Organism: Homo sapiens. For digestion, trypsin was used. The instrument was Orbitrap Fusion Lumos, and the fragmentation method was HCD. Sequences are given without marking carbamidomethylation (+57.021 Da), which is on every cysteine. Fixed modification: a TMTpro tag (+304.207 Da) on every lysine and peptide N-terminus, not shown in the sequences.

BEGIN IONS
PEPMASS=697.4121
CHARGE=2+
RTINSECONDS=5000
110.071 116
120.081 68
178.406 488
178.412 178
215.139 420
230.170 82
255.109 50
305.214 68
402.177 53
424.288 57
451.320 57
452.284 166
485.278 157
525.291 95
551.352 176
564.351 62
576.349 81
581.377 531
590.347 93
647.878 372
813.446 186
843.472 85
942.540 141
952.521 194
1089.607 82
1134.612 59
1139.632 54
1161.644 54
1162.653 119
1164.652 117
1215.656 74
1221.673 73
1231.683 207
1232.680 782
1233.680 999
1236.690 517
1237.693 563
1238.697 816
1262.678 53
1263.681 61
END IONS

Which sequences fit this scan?
- FVFDRPLPV (confident, 99%)

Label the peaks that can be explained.
imm(F): 120.081
y2: 215.139
cleaved tag: 305.214
a1: 424.288
b1: 452.284
b5 2+: 485.278
b6-NH3 2+: 525.291
b2: 551.352
y5-NH3: 564.351
y5: 581.377
b7 2+: 590.347
b4: 813.446
y7: 843.472
y8: 942.540
b5-NH3: 952.521
b7-NH3: 1162.653

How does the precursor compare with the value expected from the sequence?
Calculated m/z: 697.4118; error: +0.5 ppm.

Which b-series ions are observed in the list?
b1, b2, b4, b5 and b7.

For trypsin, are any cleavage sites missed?
It has none.